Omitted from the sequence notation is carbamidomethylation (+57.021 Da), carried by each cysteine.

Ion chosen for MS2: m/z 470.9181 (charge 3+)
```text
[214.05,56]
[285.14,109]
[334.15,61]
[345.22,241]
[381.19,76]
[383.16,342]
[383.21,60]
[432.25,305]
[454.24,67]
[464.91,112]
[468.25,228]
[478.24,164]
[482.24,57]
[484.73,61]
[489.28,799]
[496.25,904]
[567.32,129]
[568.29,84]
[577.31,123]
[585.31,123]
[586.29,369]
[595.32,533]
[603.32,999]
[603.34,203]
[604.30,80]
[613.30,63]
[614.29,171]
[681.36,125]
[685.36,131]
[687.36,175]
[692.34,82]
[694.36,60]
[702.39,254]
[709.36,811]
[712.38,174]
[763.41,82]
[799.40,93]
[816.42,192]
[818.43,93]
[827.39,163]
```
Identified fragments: 345.22 [y3], 432.25 [y4], 489.28 [y5], 603.32 [y6], 816.42 [y8], 383.16 [b4], 496.25 [b5], 595.32 [b6], 709.36 [b7], 585.31 [y6-H2O], 586.29 [y6-NH3], 685.36 [y7-NH3], 799.40 [y8-NH3], 478.24 [b5-H2O], 577.31 [b6-H2O], 468.25 [a5], 567.32 [a6], 681.36 [a7], 464.91 [precursor-H2O^3+]
Ranked matches:
- HSSALVNVNGSIGR (confidence 99%)
PTMs: none | Chemical formula: C58H99N21O20 | Calculated mass: 1409.7375 Da | Precursor mass error: -3.6 ppm | Matched intensity: 75% | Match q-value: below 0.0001 | Protein: TonB-dependent outer membrane receptor (CCNA_01738, A0A0H3C848) | Taxon: Caulobacter vibrioides

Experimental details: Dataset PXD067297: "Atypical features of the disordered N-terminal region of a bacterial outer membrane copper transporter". The sample was obtained from Caulobacter vibrioides NA1000. Sample details: strain: NA1000; medium: PYE. The enzyme used for digestion was trypsin. Recorded on timsTOF Pro.